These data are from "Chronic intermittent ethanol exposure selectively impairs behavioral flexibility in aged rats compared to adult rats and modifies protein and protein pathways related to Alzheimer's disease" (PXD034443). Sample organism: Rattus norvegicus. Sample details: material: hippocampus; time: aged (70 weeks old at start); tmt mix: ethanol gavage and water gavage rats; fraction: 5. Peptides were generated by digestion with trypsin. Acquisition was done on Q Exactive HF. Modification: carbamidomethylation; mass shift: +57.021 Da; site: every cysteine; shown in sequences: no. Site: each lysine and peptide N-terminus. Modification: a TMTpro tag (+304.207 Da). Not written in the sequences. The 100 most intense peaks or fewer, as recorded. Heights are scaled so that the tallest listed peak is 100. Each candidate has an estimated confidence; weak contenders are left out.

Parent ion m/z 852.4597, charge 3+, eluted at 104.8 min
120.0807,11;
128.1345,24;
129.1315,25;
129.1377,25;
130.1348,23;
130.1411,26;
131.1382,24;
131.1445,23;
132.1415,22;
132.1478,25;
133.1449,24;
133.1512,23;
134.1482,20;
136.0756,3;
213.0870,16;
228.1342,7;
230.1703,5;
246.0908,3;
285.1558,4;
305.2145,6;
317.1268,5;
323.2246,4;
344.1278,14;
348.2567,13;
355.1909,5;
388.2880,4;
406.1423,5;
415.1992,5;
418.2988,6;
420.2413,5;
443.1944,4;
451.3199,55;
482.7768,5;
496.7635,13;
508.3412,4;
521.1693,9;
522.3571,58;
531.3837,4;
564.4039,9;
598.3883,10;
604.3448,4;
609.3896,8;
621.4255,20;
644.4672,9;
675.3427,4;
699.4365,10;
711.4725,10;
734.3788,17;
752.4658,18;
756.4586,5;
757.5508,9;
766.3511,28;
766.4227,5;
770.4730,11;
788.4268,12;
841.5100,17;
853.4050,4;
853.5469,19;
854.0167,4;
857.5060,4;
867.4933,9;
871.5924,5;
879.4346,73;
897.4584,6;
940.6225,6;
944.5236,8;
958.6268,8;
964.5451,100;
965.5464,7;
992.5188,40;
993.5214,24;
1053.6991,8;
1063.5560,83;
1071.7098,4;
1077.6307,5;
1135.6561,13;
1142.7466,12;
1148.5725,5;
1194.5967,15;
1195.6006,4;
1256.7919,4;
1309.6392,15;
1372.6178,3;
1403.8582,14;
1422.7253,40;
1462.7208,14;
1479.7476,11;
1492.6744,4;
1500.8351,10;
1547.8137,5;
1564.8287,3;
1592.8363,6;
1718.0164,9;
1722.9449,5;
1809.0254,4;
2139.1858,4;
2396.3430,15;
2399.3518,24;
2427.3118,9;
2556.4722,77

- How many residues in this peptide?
  Peptide length = 17 residues.

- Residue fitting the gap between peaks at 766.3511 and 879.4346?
  Between the peaks lies a gap of 113.0835, matching leucine or isoleucine (L/I), for which the residue mass is 113.0841.

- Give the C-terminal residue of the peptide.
  Lysine (K)

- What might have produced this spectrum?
  DWCLLAMNLGLPDMVAK (secure)

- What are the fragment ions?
  451.3199 → y1
522.3571 → y2
621.4255 → y3
752.4658 → y4
867.4933 → y5
964.5451 → y6
482.7768 → y6++
1077.6307 → y7
420.2413 → b1
766.3511 → b3
879.4346 → b4
992.5188 → b5
1063.5560 → b6
1194.5967 → b7
213.0870 → internal PD
228.1342 → internal NL
246.0908 → internal MN
285.1558 → internal NLG
317.1268 → internal AMN
344.1278 → internal PDM
443.1944 → internal PDMV
305.2145 → tag ion
128.1345 → reporter
129.1315 → reporter
129.1377 → reporter
130.1348 → reporter
130.1411 → reporter
131.1382 → reporter
131.1445 → reporter
132.1415 → reporter
132.1478 → reporter
133.1449 → reporter
133.1512 → reporter
134.1482 → reporter
965.5464 → y6 M+1
993.5214 → b5 M+1
1195.6006 → b7 M+1

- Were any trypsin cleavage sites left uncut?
  The peptide contains none.

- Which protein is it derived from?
  Death-associated protein kinase 1 (Dapk1, A0A0G2K5V8), residues 1326 to 1342 (not unique: other genes encoding it, 1).